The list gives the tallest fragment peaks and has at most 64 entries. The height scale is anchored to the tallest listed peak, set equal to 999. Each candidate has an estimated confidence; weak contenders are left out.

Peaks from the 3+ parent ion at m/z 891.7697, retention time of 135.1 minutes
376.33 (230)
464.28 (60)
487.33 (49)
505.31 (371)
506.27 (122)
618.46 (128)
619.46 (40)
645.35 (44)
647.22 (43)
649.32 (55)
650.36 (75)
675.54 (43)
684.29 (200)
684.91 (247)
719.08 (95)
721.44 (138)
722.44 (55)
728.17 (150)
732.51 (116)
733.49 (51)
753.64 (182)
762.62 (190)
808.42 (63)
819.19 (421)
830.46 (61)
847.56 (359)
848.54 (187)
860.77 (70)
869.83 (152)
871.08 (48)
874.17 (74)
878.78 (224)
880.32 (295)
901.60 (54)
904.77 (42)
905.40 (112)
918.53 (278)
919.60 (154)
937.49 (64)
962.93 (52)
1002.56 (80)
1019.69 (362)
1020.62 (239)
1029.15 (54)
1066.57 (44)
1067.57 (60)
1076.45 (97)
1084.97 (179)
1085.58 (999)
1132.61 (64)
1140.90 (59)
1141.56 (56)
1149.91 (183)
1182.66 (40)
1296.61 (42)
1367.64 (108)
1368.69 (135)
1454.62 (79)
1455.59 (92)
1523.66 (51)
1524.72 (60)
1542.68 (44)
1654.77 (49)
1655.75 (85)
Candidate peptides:
1) (tmt)-YAWASEEDDASSLTADNLEK(tmt), probability 99%
Mods: a TMT 6/10/11-plex tag on the N-terminus and a TMT 6/10/11-plex tag on K20
Calculated monoisotopic mass: 2672.2859 Da
Mass error: +0.5 ppm
Matched intensity: 62%
From protein: Isoform 2 of Centrosomal protein of 131 kDa (CEP131, Q9UPN4-2)
Organism: Homo sapiens
Stretches of unproven order: Y1-A2, S12-L13
Interpreted peaks:
* 376.33 = y1 +K(tmt)
* 505.31 = y2 +E
* 618.46 = y3 +L
* 732.51 = y4 +N
* 847.56 = y5 +D
* 918.53 = y6 +A
* 1019.69 = y7 +T
* 464.28 = b2 +(tmt)-YA
* 650.36 = b3 +W
* 721.44 = b4 +A
* 808.42 = b5 +S
* 937.49 = b6 +E
* 1066.57 = b7 +E
* 1296.61 = b9 +DD
* 1367.64 = b10 +A
* 684.29 = b10++
* 1454.62 = b11 +S
* 728.17 = b11++
* 1654.77 = b13 +SL
* 878.78 = b14++ +T
* 1084.97 = b18++
* 1149.91 = b19++ +E
* 487.33 = y2-H2O
* 830.46 = y5-NH3
* 901.60 = y6-NH3
* 1002.56 = y7-NH3
* 675.54 = b10-H2O++
* 719.08 = b11-H2O++
* 1523.66 = b12-H2O
* 762.62 = b12-H2O++
* 819.19 = b13-H2O++
* 506.27 = y2 isotope
* 619.46 = y3 isotope
* 722.44 = b4 isotope
* 733.49 = y4 isotope
* 848.54 = y5 isotope
* 919.60 = y6 isotope
* 1020.62 = y7 isotope

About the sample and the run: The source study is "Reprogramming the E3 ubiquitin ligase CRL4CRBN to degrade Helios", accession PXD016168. The sample is from Homo sapiens. The sample: run type: fraction series; strain: Jurkat; material: cells; health: T-cell acute lymphoblastic leukemia cell line; time: 4 hours; tmt channels: vehicle (DMSO) x3, ALV1 1 µM, ALV2 1 µM; fraction: 10. The proteins had been digested by trypsin. Spectra were acquired by CID fragmentation; the instrument was Orbitrap Fusion Lumos. Low-resolution MS/MS; allow 0.5 m/z on fragment masses.